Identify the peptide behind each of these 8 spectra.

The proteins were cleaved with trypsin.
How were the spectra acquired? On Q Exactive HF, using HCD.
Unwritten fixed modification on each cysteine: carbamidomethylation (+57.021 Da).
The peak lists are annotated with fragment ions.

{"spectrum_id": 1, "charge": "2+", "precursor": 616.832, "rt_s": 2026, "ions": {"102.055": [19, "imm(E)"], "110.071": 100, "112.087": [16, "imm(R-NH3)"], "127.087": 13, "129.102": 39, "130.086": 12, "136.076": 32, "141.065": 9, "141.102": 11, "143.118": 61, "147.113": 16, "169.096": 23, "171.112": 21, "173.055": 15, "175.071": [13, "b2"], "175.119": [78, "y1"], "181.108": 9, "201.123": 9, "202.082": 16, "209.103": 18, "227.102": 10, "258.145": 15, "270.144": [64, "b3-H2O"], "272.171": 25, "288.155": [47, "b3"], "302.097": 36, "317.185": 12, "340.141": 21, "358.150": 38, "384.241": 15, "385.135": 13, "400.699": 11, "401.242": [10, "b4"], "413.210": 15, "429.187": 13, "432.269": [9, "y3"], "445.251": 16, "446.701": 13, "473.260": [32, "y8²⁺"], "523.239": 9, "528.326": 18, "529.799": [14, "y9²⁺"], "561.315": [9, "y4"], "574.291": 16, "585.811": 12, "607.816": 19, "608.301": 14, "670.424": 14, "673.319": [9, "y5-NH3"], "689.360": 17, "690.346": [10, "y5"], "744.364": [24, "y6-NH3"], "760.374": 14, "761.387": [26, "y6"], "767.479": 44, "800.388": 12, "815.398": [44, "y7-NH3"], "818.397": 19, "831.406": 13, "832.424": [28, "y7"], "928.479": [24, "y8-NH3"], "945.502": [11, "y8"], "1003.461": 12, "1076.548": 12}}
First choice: SSILAAEETRR
Chance of being right: 99%
Modifications: none
Intensity explained: 35%
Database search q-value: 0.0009
Measured neutral mass: 1231.649 Da
Order not shown by the fragments: T9-R10

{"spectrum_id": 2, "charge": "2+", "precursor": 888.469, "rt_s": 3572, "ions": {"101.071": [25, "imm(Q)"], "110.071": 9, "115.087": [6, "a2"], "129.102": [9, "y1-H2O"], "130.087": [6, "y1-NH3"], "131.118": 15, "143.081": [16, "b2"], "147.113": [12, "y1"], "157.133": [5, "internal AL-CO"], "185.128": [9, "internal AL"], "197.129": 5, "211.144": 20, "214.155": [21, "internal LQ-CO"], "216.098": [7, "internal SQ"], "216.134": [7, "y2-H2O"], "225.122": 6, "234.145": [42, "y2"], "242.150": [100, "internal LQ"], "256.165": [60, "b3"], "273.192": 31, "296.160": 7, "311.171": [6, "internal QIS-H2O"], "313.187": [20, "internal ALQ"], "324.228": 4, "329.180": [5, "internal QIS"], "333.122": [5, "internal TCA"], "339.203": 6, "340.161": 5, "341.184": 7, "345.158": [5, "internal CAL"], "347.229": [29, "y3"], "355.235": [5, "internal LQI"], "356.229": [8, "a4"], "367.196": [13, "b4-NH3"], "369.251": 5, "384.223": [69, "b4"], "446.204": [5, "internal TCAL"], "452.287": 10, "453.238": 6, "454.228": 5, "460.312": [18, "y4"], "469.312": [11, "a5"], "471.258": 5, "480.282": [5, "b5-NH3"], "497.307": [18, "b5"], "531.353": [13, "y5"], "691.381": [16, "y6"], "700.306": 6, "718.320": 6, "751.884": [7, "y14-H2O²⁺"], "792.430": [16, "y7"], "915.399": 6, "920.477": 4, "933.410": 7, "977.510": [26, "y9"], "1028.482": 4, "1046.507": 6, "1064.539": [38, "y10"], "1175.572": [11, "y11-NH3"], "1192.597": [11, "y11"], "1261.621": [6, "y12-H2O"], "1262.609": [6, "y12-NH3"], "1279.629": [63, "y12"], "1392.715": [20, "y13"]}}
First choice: AALQISQSGQTCALLSK
Chance of being right: 99%
Modifications: only the fixed ones
Intensity explained: 81%
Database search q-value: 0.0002
Measured neutral mass: 1774.923 Da
Order not shown by the fragments: G9-Q10

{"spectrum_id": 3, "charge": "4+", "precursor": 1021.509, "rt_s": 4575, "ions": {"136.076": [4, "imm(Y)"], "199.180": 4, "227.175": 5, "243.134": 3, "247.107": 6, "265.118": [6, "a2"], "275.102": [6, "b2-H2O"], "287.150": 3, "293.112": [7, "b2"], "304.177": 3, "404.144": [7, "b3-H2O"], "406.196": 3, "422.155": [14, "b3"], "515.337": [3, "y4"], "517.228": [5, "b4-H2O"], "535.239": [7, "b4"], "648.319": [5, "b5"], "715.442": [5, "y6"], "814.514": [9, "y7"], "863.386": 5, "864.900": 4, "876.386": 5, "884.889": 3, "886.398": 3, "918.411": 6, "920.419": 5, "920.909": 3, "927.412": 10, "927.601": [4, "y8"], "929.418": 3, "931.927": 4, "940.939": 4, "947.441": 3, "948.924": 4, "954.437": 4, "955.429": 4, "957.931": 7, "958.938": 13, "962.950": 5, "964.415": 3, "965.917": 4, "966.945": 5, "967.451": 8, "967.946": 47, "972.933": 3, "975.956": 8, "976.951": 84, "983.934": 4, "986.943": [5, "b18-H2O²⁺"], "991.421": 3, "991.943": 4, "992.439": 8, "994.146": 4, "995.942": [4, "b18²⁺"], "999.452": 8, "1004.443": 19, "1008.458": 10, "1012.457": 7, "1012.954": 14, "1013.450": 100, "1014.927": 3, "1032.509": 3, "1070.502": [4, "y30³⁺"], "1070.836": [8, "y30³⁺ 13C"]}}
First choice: EYEILLIDDGSSDNSAHMLVEASQAENSHIVSILLNR
Chance of being right: 90%
Modifications: none
Intensity explained: 18%
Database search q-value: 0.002
Measured neutral mass: 4082.007 Da
Order not shown by the fragments: E1-Y2, D8-M18, L19-H29, S32-I33, L34-R37

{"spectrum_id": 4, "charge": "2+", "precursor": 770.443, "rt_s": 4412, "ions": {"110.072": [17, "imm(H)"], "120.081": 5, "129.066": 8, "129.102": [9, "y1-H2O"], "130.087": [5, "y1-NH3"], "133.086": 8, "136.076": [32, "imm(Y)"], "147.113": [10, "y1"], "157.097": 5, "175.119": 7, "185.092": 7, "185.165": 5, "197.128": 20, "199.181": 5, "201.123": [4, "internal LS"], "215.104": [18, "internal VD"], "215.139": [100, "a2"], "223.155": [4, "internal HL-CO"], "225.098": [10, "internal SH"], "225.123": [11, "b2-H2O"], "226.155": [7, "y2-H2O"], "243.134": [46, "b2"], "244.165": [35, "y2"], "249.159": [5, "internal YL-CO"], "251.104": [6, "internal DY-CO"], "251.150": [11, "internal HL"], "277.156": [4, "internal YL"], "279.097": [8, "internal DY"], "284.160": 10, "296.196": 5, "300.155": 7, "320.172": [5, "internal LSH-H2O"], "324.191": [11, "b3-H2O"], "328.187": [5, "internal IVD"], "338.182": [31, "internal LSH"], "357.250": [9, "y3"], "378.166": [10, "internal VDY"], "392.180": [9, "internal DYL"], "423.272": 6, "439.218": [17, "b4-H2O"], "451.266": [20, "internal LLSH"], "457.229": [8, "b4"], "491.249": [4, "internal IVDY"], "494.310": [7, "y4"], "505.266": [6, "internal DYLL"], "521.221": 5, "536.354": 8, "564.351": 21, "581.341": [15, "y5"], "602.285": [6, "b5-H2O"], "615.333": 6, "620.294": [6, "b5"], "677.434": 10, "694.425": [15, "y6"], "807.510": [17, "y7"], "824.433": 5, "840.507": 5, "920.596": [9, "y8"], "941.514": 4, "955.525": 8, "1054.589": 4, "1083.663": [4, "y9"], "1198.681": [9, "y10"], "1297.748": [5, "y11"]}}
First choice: EIVDYLLLSHLPK
Chance of being right: 99%
Modifications: none
Intensity explained: 77%
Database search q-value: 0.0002
Measured neutral mass: 1538.871 Da
Order not shown by the fragments: E1-I2

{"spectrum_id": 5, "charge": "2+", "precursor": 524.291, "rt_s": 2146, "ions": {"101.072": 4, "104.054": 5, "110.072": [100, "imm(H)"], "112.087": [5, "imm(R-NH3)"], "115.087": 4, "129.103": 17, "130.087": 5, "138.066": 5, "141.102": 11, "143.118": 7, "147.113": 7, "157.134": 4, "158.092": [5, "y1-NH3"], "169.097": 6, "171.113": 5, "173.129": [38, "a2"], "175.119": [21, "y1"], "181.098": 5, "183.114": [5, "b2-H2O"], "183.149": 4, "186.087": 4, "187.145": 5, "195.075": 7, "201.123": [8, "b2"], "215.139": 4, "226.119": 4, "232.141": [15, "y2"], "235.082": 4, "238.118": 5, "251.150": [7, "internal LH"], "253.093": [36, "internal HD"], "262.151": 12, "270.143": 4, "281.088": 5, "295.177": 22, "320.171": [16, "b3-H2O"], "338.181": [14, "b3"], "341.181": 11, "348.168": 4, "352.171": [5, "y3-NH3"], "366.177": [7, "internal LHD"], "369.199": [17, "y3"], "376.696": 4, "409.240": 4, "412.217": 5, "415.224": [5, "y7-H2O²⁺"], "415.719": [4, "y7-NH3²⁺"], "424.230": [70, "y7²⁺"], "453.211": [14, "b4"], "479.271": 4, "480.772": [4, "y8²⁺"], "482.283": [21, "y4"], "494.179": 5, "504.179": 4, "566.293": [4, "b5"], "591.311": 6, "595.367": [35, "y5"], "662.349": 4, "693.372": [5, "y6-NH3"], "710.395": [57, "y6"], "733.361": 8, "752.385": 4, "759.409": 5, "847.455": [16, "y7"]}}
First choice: SLHDILHGR
Chance of being right: 99%
Modifications: none
Intensity explained: 70%
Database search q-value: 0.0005
Measured neutral mass: 1046.567 Da
Order not shown by the fragments: none

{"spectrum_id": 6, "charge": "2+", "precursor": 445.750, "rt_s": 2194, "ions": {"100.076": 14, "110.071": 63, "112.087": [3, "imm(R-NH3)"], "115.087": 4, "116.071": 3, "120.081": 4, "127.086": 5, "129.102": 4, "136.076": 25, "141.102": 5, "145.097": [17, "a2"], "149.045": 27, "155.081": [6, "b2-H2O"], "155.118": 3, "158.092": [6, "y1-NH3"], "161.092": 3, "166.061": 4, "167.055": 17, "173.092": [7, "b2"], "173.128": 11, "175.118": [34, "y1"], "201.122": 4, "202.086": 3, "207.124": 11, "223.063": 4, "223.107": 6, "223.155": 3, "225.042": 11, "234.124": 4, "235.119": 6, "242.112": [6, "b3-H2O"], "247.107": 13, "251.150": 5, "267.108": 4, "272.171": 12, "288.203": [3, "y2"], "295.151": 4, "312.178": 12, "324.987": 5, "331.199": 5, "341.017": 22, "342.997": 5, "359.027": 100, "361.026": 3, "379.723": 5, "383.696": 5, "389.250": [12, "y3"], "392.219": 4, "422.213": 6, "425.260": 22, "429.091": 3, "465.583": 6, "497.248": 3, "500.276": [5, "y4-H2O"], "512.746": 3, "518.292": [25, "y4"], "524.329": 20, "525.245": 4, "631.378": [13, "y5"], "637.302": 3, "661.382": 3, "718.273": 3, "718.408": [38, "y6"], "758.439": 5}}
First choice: ATSLETLR
Chance of being right: 99%
Modifications: none
Intensity explained: 25%
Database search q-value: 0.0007
Measured neutral mass: 889.485 Da
Order not shown by the fragments: A1-T2

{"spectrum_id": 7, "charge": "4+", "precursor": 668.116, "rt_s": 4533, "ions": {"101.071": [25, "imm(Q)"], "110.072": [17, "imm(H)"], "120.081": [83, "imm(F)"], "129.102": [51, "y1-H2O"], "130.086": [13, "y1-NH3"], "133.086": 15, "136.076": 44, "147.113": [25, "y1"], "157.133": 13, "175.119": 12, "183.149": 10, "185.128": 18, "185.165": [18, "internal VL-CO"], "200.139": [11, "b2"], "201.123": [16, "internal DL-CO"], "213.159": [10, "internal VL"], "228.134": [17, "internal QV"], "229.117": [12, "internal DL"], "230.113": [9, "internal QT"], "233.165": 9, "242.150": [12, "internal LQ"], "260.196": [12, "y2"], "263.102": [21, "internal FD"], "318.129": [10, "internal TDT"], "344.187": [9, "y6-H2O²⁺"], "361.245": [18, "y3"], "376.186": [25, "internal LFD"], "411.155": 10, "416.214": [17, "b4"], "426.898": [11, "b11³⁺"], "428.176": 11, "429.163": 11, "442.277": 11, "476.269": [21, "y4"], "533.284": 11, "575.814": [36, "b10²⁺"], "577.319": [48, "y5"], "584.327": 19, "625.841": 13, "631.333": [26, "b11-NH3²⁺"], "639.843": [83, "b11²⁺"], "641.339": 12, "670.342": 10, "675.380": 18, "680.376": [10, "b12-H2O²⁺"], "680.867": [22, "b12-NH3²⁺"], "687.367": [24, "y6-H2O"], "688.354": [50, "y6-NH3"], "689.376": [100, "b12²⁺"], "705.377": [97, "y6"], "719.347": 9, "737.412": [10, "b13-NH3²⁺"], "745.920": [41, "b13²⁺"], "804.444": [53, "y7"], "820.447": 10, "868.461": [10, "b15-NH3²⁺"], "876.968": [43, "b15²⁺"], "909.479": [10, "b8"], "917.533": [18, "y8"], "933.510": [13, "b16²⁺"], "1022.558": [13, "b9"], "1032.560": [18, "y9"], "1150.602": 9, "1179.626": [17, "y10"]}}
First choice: KATDKDHLLQQVLFDLVQTDTIK
Chance of being right: 99%
Modifications: none
Intensity explained: 81%
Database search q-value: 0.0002
Measured neutral mass: 2668.435 Da
Order not shown by the fragments: K1-A2, T3-D4, K5-L8

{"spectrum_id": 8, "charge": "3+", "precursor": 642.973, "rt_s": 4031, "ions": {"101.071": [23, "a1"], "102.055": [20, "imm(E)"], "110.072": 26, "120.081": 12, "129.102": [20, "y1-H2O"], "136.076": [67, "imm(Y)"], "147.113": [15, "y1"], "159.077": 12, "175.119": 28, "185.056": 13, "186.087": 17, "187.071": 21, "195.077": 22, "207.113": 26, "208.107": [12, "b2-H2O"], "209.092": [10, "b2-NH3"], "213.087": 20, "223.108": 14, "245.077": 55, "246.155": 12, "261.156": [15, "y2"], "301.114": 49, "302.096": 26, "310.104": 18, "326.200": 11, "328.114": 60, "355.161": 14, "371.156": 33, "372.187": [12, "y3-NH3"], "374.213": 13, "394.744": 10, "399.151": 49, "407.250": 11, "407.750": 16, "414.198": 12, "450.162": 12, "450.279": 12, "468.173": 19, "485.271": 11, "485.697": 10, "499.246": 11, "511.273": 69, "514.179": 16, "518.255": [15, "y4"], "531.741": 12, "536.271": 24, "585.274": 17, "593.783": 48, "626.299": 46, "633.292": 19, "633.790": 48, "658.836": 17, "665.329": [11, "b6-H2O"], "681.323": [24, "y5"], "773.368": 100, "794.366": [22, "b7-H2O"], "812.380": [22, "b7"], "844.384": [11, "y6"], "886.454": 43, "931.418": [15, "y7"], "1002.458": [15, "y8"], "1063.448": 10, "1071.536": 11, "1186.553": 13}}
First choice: QPVTEQEIASYYEQNK
Chance of being right: 99%
Modifications: none
Intensity explained: 22%
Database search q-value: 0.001
Measured neutral mass: 1925.897 Da
Order not shown by the fragments: Q1-E7, E13-Q14